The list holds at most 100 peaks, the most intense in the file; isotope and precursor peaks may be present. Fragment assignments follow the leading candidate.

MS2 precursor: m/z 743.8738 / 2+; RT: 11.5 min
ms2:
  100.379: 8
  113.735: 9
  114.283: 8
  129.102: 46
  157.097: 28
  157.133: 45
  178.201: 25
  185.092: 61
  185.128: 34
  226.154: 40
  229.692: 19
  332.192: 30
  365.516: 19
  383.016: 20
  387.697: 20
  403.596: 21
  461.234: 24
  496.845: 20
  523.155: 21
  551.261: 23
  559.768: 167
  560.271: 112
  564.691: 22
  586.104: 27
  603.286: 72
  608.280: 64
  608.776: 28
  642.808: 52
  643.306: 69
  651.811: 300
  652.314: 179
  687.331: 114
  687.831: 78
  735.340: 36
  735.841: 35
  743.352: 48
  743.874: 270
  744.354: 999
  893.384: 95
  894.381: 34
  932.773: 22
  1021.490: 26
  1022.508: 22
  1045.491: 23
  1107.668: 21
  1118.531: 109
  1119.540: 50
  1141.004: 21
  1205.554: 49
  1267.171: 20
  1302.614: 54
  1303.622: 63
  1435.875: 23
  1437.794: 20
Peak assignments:
y1-H2O+ 129.102
internal PS-CO 157.097
a2+ 157.133
internal PS 185.092
b2+ 185.128
internal PK 226.154
y3+ 332.192
y4+ 461.234
y10-NH3++ 551.261
y10++ 559.768
y10++ isotope 560.271
y11++ 603.286
y12-H2O++ 642.808
y12-H2O++ isotope 643.306
y12++ 651.811
y12++ isotope 652.314
y13++ 687.331
y13++ isotope 687.831
parent++ 743.874
y8+ 893.384
y8+ isotope 894.381
y10+ 1118.531
y10+ isotope 1119.540
y11+ 1205.554
y12+ 1302.614
y12+ isotope 1303.622
Hits:
1. IAPSPKSSEEEGQK (0.99)
Modifications: none | Molecular formula: C62H103N17O25 | Matched intensity: 57% | Bond coverage: 7 of 13 | Order taken from the database: P5-K6, S7-E10, G12-K14

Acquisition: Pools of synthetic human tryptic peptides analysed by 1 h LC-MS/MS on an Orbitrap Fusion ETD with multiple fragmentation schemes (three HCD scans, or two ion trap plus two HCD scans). The peptide ions were fragmented by HCD. No biological sample was used; the peptides were synthesised.